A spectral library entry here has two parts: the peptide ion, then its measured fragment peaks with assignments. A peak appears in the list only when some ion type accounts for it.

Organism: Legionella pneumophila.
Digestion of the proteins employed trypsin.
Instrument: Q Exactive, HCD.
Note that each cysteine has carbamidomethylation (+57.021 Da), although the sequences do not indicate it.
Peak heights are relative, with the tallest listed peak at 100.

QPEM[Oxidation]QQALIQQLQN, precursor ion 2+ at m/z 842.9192
101.071 67 a1
102.055 7 imm(E)
133.061 11 y1
243.109 95 y2-H2O
244.093 97 y2-NH3
261.119 92 y2
327.166 10 a3
357.176 26 y3-NH3
370.208 82 internal IQQ
374.203 32 y3
483.293 8 internal LIQQ
498.267 9 internal QQLQ
502.197 27 b4
502.261 11 y4
613.229 26 b5-NH3
630.255 40 b5
741.288 15 b6-NH3
758.315 10 b6
812.324 84 b7-NH3
829.352 66 b7
924.425 17 b8-H2O
925.412 31 b8-NH3
942.436 100 b8
1037.510 15 b9-H2O
1055.519 71 b9
1406.714 8 b12-H2O
Probability: 0.99

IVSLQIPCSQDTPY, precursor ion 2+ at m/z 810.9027
101.071 6 imm(Q)
136.076 22 imm(Y)
182.081 2 y1
185.165 6 a2
213.160 7 b2
279.134 100 y2
282.181 6 b3-H2O
300.192 8 b3
311.171 4 internal SLQ-H2O
329.182 12 internal SLQ
345.122 3 internal PCS
355.234 5 internal LQI
380.181 4 y3
395.265 5 b4-H2O
413.276 4 b4
428.250 6 internal VSLQ
432.172 3 internal SQDT
442.266 12 internal SLQI
473.181 10 internal PCSQ
491.156 2 internal CSQD
513.340 2 a5
523.324 7 b5-H2O
524.308 2 b5-NH3
541.335 19 b5
588.209 22 internal PCSQD
636.409 3 b6-H2O
654.419 7 b6
689.256 18 internal PCSQDT
949.373 8 y8-H2O
967.383 17 y8
Probability: 0.99

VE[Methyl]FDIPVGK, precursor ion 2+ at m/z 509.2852
120.081 45 imm(F)
129.102 7 y1-H2O
130.086 2 y1-NH3
147.113 3 y1
169.134 5 internal PV-CO
186.124 5 y2-H2O
197.129 5 internal PV
204.134 20 y2
211.144 2 internal IP
215.139 100 a2
235.108 2 internal FD-CO
243.134 38 b2
254.150 5 internal PVG
263.103 2 internal FD
303.203 3 y3
310.213 2 internal IPV
376.187 5 internal FDI
382.245 5 y4-H2O
388.150 3 internal E[Methyl]FD-H2O
400.255 89 y4
406.161 2 internal E[Methyl]FD
450.745 4 y8-H2O^2
473.238 2 internal FDIP
513.340 25 y5
628.367 12 y6
775.436 44 y7
918.493 6 y8
Probability: 0.90

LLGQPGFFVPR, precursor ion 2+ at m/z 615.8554
101.071 10 imm(Q)
120.081 19 imm(F)
143.118 6 internal LG-CO
155.082 3 internal PG
171.113 7 internal LG
175.119 6 y1
186.087 7 internal GQ
197.129 3 internal VP
199.181 48 a2
205.097 3 internal GF
227.176 36 b2
272.172 10 y2
284.197 6 b3
299.171 9 internal LGQ
371.240 4 y3
384.260 3 a4
410.229 8 y7^2
412.256 5 b4
449.218 3 internal PGFF
518.309 7 y4
548.287 4 internal PGFFV
665.375 3 y5
722.399 9 y6
819.452 100 y7
987.504 3 y9-NH3
1004.532 29 y9
Probability: 0.99

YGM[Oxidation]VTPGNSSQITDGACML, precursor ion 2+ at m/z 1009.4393
104.053 51 imm(M)
132.102 15 y1
133.043 63 imm(C(cam))
136.076 17 imm(Y)
221.092 5 b2
244.093 6 internal DGA
263.143 68 y2
274.104 15 internal TDG
289.097 35 internal GAC
304.131 21 b3-CH4SO
345.141 18 internal TDGA
356.156 25 internal PGNS
368.128 100 b3
404.123 15 internal DGAC
405.162 23 y3-H2O
405.180 18 internal GM[Oxidation]VT
420.137 6 internal GACM
423.173 69 y3
439.201 35 a4
467.196 34 b4
504.246 55 b5-CH4SO
540.250 29 a5
550.233 62 b5-H2O
568.244 99 b5
571.247 36 internal PGNSSQ
767.307 24 y7
836.362 8 b8
1138.486 15 b11
1251.567 14 b12
1252.574 15 b12+i
1433.612 8 y14-NH3
1450.630 56 y14
Probability: 0.99